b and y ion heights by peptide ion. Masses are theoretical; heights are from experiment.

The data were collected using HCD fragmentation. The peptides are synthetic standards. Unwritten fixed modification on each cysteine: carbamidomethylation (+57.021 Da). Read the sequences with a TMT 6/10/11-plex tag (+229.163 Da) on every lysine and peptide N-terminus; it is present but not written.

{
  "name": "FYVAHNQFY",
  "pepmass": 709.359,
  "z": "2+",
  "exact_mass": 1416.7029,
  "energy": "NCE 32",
  "mz_values": [182.081,329.150,377.239,390.177,424.237,481.258,540.302,545.288,618.822,639.370,708.310,710.407,847.466,961.509],
  "intensity_values": [400,300,600,300,3300,6601,1800,5400,900,3701,300,9999,1700,800],
  "ion": ["y1","y2","b1","y6 2+","b5 2+","b6 2+","b2","b7 2+","b8 2+","b3","y5","b4","b5","b6"]
}

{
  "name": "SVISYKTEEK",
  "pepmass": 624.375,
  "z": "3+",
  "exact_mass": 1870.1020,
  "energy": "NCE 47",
  "mz_values": [317.202,376.276,416.271,505.318,529.355,616.387,634.361,671.885,735.409,779.450],
  "intensity_values": [9999,6498,8998,1899,3999,3401,1600,800,2800,900],
  "ion": ["b1","y1","b2","y2","b3","b4","y3","y7 2+","y4","b5"]
}

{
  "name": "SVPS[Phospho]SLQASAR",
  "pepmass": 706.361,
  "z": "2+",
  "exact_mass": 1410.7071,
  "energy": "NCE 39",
  "mz_values": [175.119,246.156,317.202,333.188,404.225,416.271,532.284,645.368,732.400],
  "intensity_values": [5000,700,9999,500,900,7001,500,400,700],
  "ion": ["y1","y2","b1","y3","y4","b2","y5","y6","y7"]
}